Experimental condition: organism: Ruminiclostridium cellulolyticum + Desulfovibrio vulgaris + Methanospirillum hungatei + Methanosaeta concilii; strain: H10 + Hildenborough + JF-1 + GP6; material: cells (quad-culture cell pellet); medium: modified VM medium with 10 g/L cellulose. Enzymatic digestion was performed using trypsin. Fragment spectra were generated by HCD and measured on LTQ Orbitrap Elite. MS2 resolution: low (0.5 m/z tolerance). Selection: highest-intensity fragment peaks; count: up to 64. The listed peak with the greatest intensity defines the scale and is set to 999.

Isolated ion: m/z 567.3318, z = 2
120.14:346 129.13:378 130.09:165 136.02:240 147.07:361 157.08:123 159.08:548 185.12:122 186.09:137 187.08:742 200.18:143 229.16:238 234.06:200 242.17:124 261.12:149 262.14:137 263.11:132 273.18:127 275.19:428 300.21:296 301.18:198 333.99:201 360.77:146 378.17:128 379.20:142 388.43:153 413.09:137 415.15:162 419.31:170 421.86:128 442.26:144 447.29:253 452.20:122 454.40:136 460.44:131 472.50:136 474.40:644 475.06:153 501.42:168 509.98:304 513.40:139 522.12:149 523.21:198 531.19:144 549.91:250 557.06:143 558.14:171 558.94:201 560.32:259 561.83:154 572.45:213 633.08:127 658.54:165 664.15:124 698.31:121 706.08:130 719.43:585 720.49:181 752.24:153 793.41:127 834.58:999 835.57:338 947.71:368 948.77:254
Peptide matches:
1) DAIDFALLKK 25%
2) DALDFALLKK 25%
3) DAIDFALIKK 25%
4) DALDFALIKK 15%
Mass alone cannot separate the I and L versions.
Neutral mass: 1132.649 Da
Labelled peaks (top candidate): y7 = 834.58, b2 = 187.08, y8^2+ = 474.40, y6 = 719.43, a2 = 159.08, y2 = 275.19, y1-H2O = 129.13, y8 = 947.71, y1 = 147.07, imm(F) = 120.14, y7 13C = 835.57, y9^2+ = 509.98, b3 = 300.21, y8 13C = 948.77, y5 = 572.45, y6 13C = 720.49, y4 = 501.42, b4 = 415.15, y3 = 388.43